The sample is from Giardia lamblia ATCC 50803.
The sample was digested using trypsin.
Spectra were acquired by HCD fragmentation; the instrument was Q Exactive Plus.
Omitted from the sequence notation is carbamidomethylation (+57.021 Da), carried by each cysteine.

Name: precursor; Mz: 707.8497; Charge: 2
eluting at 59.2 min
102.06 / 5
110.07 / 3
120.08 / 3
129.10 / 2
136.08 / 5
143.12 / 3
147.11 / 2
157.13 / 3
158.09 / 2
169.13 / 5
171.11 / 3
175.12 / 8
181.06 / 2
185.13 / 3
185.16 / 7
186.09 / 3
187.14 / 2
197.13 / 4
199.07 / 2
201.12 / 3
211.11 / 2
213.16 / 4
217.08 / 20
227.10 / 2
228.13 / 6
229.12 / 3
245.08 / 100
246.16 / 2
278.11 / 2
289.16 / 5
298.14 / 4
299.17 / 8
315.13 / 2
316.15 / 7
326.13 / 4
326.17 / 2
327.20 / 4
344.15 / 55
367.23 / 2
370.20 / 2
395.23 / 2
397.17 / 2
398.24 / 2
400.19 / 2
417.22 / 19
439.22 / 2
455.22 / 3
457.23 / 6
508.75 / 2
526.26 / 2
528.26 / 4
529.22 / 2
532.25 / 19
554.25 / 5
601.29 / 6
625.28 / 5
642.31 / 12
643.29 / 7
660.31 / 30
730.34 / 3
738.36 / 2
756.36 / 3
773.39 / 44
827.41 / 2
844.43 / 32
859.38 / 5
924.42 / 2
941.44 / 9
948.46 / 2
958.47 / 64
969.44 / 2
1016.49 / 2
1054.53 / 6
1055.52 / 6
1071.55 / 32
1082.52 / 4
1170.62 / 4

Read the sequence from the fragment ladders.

Converting the precursor at m/z 707.8497 (2+) to neutral mass gives 1413.685 Da.

y ladder from the C-terminus, baseline water + proton = 19.018:
y1 175.12: +156.10 = R
y2 289.16: +114.04 = N
y3 417.22: +128.06 = Q
y4 532.25: +115.03 = D
y5 660.31: +128.06 = Q
y6 773.39: +113.08 = L/I
y7 844.43: +71.04 = A
y8 958.47: +114.04 = N
y9 1071.55: +113.08 = L/I
y10 1170.62: +99.07 = V
Beyond the last y ion, up to the whole peptide (MH+): 244.07 = a gap (could be D + E, or M(+15.99) + P, in either order)

Take a proton (1.007) as the start and read the b series from the N-terminus:
b2 245.08: +244.07 = a gap (could be D + E, or M(+15.99) + P, in either order)
b3 344.15: +99.07 = V
b4 457.23: +113.08 = L/I
b6 642.31: +185.08 = a gap (could be A + N, or G + Q, in either order)

That gives (244.07 Da)VLNALQDQNR; these steps do not settle the rest. Leu and Ile weigh the same, so both are written L.

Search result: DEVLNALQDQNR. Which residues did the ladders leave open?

244.07 Da is DE, whose residues add up to 244.070.
Calculated mass 1413.685 Da; observed 1413.685 Da.

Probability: 0.99
Peaks accounted for:
y1 175.12
y2 289.16
y3 417.22
y4 532.25
y5 660.31
y6 773.39
y7 844.43
y8 958.47
y9 1071.55
y10 1170.62
b2 245.08
b3 344.15
b4 457.23
b6 642.31
y1-NH3 158.09
y3-NH3 400.19
y5-NH3 643.29
y6-NH3 756.36
y7-NH3 827.41
y8-NH3 941.44
y9-NH3 1054.53
b3-H2O 326.13
b4-H2O 439.22
b5-NH3 554.25
b6-NH3 625.28
a2 217.08
a3 316.15
int AL-CO 157.13
int AL 185.13
int VL-CO 185.16
int NA 186.09
int EV-CO 201.12
int EV-H2O 211.11
int VL 213.16
int LN 228.13
int EV 229.12
int LNA 299.17
int VLN 327.20
int VLNA 398.24
imm E 102.06